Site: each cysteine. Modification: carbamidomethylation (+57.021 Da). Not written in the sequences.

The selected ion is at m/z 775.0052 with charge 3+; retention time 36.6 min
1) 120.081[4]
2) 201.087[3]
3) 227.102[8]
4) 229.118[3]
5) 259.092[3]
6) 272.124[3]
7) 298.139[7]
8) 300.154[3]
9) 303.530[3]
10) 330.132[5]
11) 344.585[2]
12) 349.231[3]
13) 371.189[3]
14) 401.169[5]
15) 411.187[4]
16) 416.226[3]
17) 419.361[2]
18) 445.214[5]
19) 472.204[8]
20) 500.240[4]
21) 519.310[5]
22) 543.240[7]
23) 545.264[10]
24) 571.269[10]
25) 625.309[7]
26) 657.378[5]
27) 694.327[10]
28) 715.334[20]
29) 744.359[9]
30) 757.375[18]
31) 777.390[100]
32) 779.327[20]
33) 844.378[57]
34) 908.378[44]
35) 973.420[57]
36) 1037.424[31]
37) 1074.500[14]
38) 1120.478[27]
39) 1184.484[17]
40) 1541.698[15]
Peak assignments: y4 416.23; y5 +E 545.26; y7 +SM[Oxidation] 779.33; y8 +E 908.38; y9 +E 1037.42; y10 +F 1184.48; b3 +AAE 272.12; b4 +E 401.17; b5 +A 472.20; b6 +V 571.27; y7-CH4SO 715.33; y8-CH4SO 844.38; y9-CH4SO 973.42; int(APE) 298.14; int(EAV) 300.15; int(AEE) 330.13; F immonium 120.08
ID: AAEEAVEAAPEAFEESM[Oxidation]ESGPR (90%)
Modifications: oxidation on M17
Formula: C96H147N25O40S
Theoretical neutral mass: 2321.9958 Da
Cleavages seen: 10 of 21
Protein's organism: Chlamydomonas reinhardtii
Measured neutral mass: 2321.994 Da
Order not shown by the fragments: A1-E3, E7-A12, S16-M17, S19-R22

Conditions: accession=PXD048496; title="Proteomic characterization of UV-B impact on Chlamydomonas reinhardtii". Taxonomy: Chlamydomonas reinhardtii. Recorded for this sample: material: cells, membrane-enriched pellet; treatment: control (UV-B blocked); time: 16 h; medium: High Salt Medium. Digestion of the proteins employed trypsin. The data come from Q Exactive HF.